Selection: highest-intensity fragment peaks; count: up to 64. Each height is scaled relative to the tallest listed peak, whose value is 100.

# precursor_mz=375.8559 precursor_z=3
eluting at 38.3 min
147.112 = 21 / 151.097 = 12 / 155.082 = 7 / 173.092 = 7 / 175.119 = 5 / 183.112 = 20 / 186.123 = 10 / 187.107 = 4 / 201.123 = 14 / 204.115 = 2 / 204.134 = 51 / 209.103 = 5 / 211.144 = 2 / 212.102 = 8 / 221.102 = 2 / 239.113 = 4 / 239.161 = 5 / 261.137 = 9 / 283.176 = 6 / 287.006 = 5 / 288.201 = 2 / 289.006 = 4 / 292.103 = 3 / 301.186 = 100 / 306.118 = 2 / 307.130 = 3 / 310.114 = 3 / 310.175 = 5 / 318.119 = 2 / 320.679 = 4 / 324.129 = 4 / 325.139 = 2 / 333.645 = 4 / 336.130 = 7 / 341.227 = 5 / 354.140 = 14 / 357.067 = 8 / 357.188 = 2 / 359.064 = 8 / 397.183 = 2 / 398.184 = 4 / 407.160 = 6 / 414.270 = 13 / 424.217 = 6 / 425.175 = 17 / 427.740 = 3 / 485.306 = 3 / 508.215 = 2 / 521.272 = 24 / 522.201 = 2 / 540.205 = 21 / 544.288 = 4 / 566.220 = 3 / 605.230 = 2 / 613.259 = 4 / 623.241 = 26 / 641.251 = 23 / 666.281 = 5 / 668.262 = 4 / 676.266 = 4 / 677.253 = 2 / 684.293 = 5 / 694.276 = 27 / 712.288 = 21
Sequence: DTHADTALPGK, very strong
Calculated monoisotopic mass: 1124.5462 Da; Error: -0.3 ppm; Matched intensity: 68%; Backbone bonds with an ion: 8 of 10; Protein: Solute carrier family 25 member 3 (Tmpo, A0A8I6AFR4); Location: 252-262; Precursor neutral mass: 1124.546 Da; Order not fixed by the main ion series: D1-H3
Fragment annotation:
147.11 → y1
151.10 → y3++
155.08 → internal PG
173.09 → internal TA
186.12 → y2-H2O
187.11 → y2-NH3
204.13 → y2
209.10 → internal HA
211.14 → internal LP
221.10 → internal TH-H2O
239.11 → internal TH
283.18 → y3-H2O
301.19 → y3
324.13 → internal HAD
336.13 → b3-H2O
354.14 → b3
397.18 → a4
414.27 → y4
425.18 → b4
485.31 → y5
540.21 → b5
613.26 → a6
623.24 → b6-H2O
641.25 → b6
684.29 → a7
694.28 → b7-H2O
712.29 → b7

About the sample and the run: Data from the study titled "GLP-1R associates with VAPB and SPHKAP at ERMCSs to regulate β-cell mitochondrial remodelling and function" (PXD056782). In terms of species, the sample is from Rattus norvegicus. The sample: material: beta cell line (insulinoma cells); extract: anti-FLAG co-immunoprecipitate, on-bead tryptic digest. The enzyme used for digestion was trypsin. Spectra were recorded on Q Exactive using HCD fragmentation.